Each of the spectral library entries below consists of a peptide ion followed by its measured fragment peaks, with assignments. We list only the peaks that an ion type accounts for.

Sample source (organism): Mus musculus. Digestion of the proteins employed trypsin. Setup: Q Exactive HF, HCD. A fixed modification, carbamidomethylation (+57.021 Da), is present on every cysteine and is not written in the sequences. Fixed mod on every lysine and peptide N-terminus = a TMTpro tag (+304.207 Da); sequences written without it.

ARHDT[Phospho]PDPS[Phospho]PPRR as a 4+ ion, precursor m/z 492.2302
157.109	127	y1-H2O
158.093	98	y1-NH3
175.119	999	y1
263.167	273	y4²⁺
305.215	125	intact tag
335.209	84	b3²⁺
346.204	987	y6-H3PO4²⁺
383.718	83	b4-H2O²⁺
392.723	321	b4²⁺
411.246	322	y3-NH3
428.273	195	y3
434.242	980	b5-H3PO4²⁺
525.326	113	y4
532.353	106	b2
540.282	737	b7-H3PO4²⁺
589.270	96	b7²⁺
Match confidence: 99%

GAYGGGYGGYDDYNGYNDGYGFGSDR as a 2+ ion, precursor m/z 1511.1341
120.081	110	Imm-F
136.076	323	Imm-Y
158.093	42	y1-NH3
175.119	472	y1
177.103	49	internal GF-CO
205.098	35	internal GF
273.120	66	y2-NH3
278.114	62	internal YN
305.215	99	intact tag
334.241	40	a1
362.236	354	b1
405.278	132	a2
417.173	77	y4-NH3
433.273	348	b2
434.200	121	y4
568.342	118	a3
581.269	58	y5
596.336	187	b3
621.262	66	y6-NH3
638.289	86	y6
653.358	97	b4
710.377	34	b5
767.401	107	b6
801.351	37	y7
840.365	72	y8-H2O
841.348	52	y8-NH3
858.375	999	y8
973.398	44	y9
987.486	42	b8
1044.510	35	b9
1307.524	57	y12
1437.624	42	b12
Match confidence: 99%

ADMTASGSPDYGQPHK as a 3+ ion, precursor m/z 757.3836
136.076	180	Imm-Y
167.081	54	internal SP-H2O
185.092	67	internal SP
207.124	77	internal PH-CO
213.087	309	internal PD
235.119	278	internal PH
294.693	513	y2²⁺
300.119	61	internal SPD
305.214	320	intact tag
343.219	271	y3²⁺
348.257	75	a1
376.150	61	internal PDY
376.252	130	b1
451.320	999	y1
491.279	468	b2
570.368	50	y2-H2O
588.379	336	y2
622.319	246	b3
685.432	648	y3
705.355	144	b4-H2O
723.367	244	b4
776.393	70	b5-H2O
794.405	188	b5
863.425	52	b6-H2O
881.437	115	b6
920.447	54	b7-H2O
938.459	86	b7
997.496	81	a8
1007.479	108	b8-H2O
1025.490	222	b8
1237.568	74	b10
Match confidence: 99%